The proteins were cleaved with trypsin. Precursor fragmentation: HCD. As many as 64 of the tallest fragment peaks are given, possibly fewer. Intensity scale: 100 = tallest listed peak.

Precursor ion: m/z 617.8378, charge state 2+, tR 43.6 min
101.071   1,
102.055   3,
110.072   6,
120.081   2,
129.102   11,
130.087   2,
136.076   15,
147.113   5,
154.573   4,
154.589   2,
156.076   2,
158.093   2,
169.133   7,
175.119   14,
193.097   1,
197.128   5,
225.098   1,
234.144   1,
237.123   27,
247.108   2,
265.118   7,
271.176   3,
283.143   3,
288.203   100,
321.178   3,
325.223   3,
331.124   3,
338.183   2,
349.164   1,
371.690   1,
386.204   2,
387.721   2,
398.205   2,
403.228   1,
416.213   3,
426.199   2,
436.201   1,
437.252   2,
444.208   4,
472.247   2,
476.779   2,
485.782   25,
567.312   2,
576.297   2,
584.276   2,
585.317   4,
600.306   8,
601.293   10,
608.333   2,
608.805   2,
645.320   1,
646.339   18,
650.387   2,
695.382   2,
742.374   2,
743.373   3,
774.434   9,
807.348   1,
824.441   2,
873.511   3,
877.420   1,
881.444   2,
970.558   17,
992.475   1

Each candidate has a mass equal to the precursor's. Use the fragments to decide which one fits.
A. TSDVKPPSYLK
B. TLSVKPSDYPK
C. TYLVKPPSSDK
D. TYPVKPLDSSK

D, which is TYPVKPLDSSK.

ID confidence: near certain
Matched peaks: y1-H2O 129.102, y1-NH3 130.087, immonium Y 136.076, y1 147.113, y2 234.144, a2 237.123, b2-H2O 247.108, b2 265.118, y3 321.178, PVK internal 325.223, y7++ 387.721, y4 436.201, y8++ 437.252, y9-H2O++ 476.779, y9++ 485.782, y10++ 567.312, y6 646.339, PVKPLD internal 650.387, y7 774.434, y8 873.511, y9 970.558